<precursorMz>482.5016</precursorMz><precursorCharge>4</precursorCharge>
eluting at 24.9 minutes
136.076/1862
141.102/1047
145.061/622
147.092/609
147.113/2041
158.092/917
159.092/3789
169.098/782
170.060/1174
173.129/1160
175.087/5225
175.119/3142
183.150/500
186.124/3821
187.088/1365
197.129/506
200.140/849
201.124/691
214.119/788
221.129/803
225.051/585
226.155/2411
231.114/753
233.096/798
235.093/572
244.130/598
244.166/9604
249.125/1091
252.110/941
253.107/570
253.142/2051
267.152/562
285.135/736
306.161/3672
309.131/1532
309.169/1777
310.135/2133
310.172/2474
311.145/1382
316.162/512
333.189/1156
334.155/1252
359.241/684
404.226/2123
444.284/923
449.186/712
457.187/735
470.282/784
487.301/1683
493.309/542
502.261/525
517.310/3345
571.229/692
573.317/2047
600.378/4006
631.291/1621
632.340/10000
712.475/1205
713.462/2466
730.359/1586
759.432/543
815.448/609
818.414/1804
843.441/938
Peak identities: 147.113 y1; 244.166 y2; 444.284 y4; 600.378 y6; 713.462 y7; 493.309 y10²⁺; 457.187 b4; 571.229 b5; 226.155 y2-H2O; 145.061 a2; 244.130 int GVS; 159.092 immonium W
Peptide call: DGFHNWNASGKLGVSLPK
Match probability: 90%
PTMs: none
Theoretical neutral mass: 1925.9748 Da
Error: +1.3 ppm
Bonds covered: 8 of 17
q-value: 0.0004
Species: Nitrospira moscoviensis
Measured neutral mass: 1925.977 Da

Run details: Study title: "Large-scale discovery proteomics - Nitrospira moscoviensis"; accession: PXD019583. Derived from Nitrospira moscoviensis. Sample conditions: strain: M-1; genome: NZ_CP011801.1; material: cells; medium: NOB mineral salts medium with nitrite; setting: membrane bioreactor, steady state; extract: membrane protein fraction (DDM solubilised). The protease used was trypsin. Data acquired on Q Exactive.